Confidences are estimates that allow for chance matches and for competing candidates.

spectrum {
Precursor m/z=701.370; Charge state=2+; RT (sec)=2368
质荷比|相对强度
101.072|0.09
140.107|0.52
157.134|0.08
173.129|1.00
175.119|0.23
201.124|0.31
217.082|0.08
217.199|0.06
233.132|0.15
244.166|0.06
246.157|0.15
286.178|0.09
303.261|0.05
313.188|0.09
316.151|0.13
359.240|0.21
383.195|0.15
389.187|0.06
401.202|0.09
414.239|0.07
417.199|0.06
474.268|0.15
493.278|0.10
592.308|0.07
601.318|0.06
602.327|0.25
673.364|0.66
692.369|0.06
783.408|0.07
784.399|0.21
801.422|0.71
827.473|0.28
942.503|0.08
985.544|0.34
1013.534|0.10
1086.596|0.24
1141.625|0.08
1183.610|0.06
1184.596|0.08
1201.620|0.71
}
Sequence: TVDTK[Propionyl]QAQDLAR - highly likely, 90%
Calculated mass: 1400.7260 Da; Cleavages seen: 10 of 11; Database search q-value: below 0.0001; Precursor neutral mass: 1400.725 Da
Peaks accounted for: y1 175.119; y2 246.157; y3 359.240; y4 474.268; y5 602.327; y6 673.364; y7 801.422; y8 985.544; y8++ 493.278; y9 1086.596; y10 1201.620; b2 201.124; b3 316.151; b4 417.199; b5 601.318; y7-H2O 783.408; y7-NH3 784.399; y10-H2O 1183.610; y10-NH3 1184.596; y10-H2O++ 592.308; a2 173.129; precursor-H2O++ 692.369; internal DT 217.082; internal TK[Propionyl] 286.178; internal K[Propionyl]Q 313.188; internal DTK[Propionyl]-H2O 383.195; internal DTK[Propionyl] 401.202; Imm-Q 101.072

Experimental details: The biological source of the sample is Homo sapiens. Sample conditions: strain: U2OS; material: cells (histone gel bands from total extract). Cleaved with trypsin. Fragment spectra were generated by HCD and measured on Q Exactive HF.